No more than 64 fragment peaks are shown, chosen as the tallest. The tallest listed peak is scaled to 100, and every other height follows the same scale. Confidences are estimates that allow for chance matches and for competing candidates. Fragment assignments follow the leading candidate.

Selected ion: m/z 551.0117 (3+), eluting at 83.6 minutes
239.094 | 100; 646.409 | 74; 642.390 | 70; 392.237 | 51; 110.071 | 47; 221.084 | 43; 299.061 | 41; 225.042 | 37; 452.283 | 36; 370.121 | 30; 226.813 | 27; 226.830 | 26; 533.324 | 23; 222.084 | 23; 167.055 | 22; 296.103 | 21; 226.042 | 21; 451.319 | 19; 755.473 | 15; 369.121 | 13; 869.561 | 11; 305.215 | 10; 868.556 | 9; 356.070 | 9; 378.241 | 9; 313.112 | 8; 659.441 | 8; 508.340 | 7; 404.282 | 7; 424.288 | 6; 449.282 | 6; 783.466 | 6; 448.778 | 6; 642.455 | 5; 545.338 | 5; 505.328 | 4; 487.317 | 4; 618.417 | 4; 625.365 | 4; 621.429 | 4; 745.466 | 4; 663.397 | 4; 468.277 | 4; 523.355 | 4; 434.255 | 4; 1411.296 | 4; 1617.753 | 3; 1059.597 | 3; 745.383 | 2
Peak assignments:
- b3, 646.409
- y6, 642.390
- b4(2+), 392.237
- Imm-H, 110.071
- b2, 533.324
- y7, 755.473
- cleaved tag, 305.215
- y8, 868.556
- y7(2+), 378.241
- b5(2+)+i, 449.282
- b4, 783.466
- b5(2+), 448.778
- y5, 545.338
- a3, 618.417
- y6-17, 625.365
- PSGIL internal, 468.277
- b1, 434.255
Candidates, best first:
- (+304.21)-T(+27.99)VLHLIPSGILR 90%
Mods: a TMTpro tag on the N-terminus and formylation on T1
Monoisotopic mass: 1650.0153 Da
Matched intensity: 38%
Bonds covered: 7 of 11
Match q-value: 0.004
Neutral mass: 1650.013 Da
Residues the ladder does not order: S8-R12

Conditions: The protein sample was treated with trypsin for digestion. Spectra from Orbitrap Fusion Lumos.